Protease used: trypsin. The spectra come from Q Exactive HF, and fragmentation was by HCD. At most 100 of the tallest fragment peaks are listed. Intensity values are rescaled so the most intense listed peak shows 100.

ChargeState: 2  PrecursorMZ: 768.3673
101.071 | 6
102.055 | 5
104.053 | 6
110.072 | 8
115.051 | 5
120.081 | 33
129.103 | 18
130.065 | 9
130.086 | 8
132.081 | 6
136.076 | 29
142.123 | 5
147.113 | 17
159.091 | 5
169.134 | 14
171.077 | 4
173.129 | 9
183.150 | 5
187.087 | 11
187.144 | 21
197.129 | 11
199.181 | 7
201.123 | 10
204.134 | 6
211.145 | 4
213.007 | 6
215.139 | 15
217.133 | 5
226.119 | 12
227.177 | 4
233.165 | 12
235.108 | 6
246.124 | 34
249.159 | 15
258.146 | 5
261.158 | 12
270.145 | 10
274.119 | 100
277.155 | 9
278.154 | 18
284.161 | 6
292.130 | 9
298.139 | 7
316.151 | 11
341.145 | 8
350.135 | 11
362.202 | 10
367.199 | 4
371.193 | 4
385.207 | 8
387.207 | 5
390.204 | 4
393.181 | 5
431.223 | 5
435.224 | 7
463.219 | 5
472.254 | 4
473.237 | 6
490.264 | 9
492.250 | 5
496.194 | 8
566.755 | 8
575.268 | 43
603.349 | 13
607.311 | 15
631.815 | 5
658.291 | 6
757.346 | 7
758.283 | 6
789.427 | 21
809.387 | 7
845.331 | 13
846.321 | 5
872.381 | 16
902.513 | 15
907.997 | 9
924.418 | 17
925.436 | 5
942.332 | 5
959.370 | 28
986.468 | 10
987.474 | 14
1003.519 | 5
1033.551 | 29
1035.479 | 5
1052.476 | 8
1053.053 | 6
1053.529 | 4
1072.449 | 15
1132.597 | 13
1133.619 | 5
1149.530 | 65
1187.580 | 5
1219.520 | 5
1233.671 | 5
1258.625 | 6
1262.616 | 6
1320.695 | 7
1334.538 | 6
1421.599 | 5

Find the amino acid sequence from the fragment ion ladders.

Neutral precursor mass: 1534.720 Da, from m/z 768.3673 at charge 2+.

The y series goes from the C-terminus, and its starting value is water plus a proton (19.018):
y1 147.113: +128.095 = K
y2 278.154: +131.041 = M
y3 393.181: +115.027 = D
y4 492.250: +99.069 = V
y? 809.387: +317.137 = possibly M + W (order not shown)
y? 924.418: +115.031 = D
y? 1052.476: +128.058 = Q
y? 1149.530: +97.054 = P
y? 1262.616: +113.086 = L/I
Step from the last y ion to MH+: 273.11 = possibly S + W (order not shown)

b ions: N-terminus first, starting mass one proton (1.007):
b2 274.119: +273.112 = possibly S + W (order not shown)
b3 387.207: +113.088 = L/I

Together the steps give <273.112>LPQD<317.137>VDMK, with each open stretch written as its mass. Each L may be isoleucine.

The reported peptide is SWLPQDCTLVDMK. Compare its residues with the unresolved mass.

Gap 273.112 -> SW (273.111)
Gap 317.137 -> CTL (317.141)
The whole peptide comes to 1534.716 Da, against 1534.720 measured.

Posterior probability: 99%
Peak labels: imm Q 101.07 | imm M 104.05 | y1-H2O 129.10 | y1-NH3 130.09 | y1 147.11 | imm W 159.09 | a2 246.12 | b2 274.12 | y2 278.15 | int. PQD 341.15 | b3 387.21 | y3 393.18 | y4 492.25 | y10-NH3²⁺ 566.76 | y10²⁺ 575.27 | y11²⁺ 631.82 | int. PQDCTL 658.29 | y7 809.39 | y8 924.42 | y9 1052.48 | y10 1149.53 | y11 1262.62
Probable second peptide in the scan: LTSTVMLWLQTNK/2 at m/z 767.92, with b2 215.14 | y2 261.16 | y3 362.20 | y4 490.26 | y5 603.35 | y6 789.43 | y7 902.51 | y8 1033.55 | y10 1233.67 | y11 1320.70